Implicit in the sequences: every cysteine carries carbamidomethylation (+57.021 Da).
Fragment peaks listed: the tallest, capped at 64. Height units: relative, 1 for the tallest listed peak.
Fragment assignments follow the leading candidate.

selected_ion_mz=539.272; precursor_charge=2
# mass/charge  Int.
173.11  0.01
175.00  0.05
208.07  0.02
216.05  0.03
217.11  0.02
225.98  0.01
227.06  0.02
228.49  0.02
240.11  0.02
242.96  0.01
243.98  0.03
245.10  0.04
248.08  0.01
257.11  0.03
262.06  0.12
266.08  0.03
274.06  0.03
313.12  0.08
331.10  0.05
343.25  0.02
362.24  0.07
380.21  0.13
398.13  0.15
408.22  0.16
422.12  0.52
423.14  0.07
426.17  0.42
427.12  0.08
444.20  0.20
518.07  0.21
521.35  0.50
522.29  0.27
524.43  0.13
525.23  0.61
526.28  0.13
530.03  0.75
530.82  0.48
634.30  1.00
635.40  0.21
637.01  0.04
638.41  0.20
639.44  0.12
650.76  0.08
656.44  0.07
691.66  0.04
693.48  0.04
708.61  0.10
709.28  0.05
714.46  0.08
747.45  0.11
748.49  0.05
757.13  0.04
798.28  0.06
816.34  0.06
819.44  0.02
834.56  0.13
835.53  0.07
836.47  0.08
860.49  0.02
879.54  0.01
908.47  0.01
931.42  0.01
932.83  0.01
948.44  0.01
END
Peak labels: 175.00 = y1, 262.06 = y2, 422.12 = y3, 634.30 = y5, 747.45 = y6, 834.56 = y7, 243.98 = b2, 331.10 = b3, 444.20 = b4, 656.44 = b6, 816.34 = b7, 245.10 = y2-17, 227.06 = b2-17, 313.12 = b3-18, 426.17 = b4-18, 525.23 = b5-18, 638.41 = b6-18, 798.28 = b7-18, 216.05 = a2, 530.03 = precursor-18^2, 423.14 = y3 isotope, 635.40 = y5 isotope, 748.49 = y6 isotope, 835.53 = y7 isotope
Proposed sequence: ENSIVLCSR, probability 0.99
Calculated mass: 1076.5284 Da; Intensity explained: 60%; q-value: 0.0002; Protein: Isoform F of Constitutive coactivator of PPAR-gamma-like protein 1 (FAM120A, Q9NZB2-6); Position in protein: 488-496; Observed mass: 1076.529 Da

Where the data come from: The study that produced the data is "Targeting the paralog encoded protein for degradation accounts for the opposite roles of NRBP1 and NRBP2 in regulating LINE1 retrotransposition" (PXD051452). Organism(s): Homo sapiens. Recorded for this sample: strain: MCF-7; material: cells; extract: immunoprecipitate, in-gel trypsin digest. The peptides come from proteins digested with trypsin. The fragment scans are low resolution (about ±0.5 m/z).